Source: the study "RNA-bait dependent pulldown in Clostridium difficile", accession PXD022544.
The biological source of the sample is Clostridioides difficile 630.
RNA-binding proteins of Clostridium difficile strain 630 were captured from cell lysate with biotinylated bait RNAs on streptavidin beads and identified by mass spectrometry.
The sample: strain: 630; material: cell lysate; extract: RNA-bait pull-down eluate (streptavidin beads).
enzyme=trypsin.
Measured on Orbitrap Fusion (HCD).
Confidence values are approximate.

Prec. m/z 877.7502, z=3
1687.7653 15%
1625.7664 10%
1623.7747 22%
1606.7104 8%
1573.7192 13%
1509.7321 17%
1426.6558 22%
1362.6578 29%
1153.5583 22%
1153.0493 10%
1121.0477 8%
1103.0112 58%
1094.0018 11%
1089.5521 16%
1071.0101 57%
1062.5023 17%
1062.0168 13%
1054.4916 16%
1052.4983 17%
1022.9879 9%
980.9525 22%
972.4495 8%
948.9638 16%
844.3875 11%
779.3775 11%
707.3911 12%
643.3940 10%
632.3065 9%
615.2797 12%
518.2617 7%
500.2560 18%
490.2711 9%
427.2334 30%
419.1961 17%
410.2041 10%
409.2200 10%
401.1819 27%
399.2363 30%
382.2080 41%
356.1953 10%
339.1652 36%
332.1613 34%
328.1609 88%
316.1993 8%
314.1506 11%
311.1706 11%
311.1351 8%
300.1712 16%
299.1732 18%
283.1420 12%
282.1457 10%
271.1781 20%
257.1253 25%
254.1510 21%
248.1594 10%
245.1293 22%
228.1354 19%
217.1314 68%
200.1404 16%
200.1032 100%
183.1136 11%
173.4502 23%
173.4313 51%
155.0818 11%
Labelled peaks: 248.1594 [y2], 707.3911 [y6], 1052.4983 [y9], 1153.5583 [y10], 1426.6558 [y13], 1573.7192 [y14], 1687.7653 [y15], 844.3875 [y15^2], 980.9525 [y18^2], 1054.4916 [y19^2], 1103.0112 [y20^2], 200.1032 [b3], 328.1609 [b4], 427.2334 [b5], 643.3940 [y6-CH4SO], 1089.5521 [y10-CH4SO], 1362.6578 [y13-CH4SO], 1509.7321 [y14-CH4SO], 1623.7747 [y15-CH4SO], 972.4495 [y18-NH3^2], 1071.0101 [y20-CH4SO^2], 1094.0018 [y20-H2O^2], 311.1351 [b4-NH3], 409.2200 [b5-H2O], 410.2041 [b5-NH3], 399.2363 [a5], 257.1253 [internal-GAQ], 299.1732 [internal-AQV], 314.1506 [internal-PFS-H2O], 332.1613 [internal-PFS], 356.1953 [internal-GAQV], 419.1961 [internal-PFSS], 518.2617 [internal-PFSSV], 632.3065 [internal-PFSSVN]
Best candidate: AGAQVPFSSVNFGTDTSEEGRM[Oxidation]VTK
Posterior probability: 99%
Modified residues: oxidation on M22
Calculated mass: 2630.2282 Da
Precursor error: +0.2 ppm
Intensity explained: 59%
Backbone bonds with an ion: 12 of 24
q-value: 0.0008
Source protein: Anaerobic ribonucleoside triphosphate reductase (nrdD, Q18CJ6)
Location: 352-376
Species: Clostridioides difficile
Observed mass: 2630.229 Da
Stretches of unproven order: A1-A3, S8-V10, G13-D15, S17-E19, G20-V23, T24-K25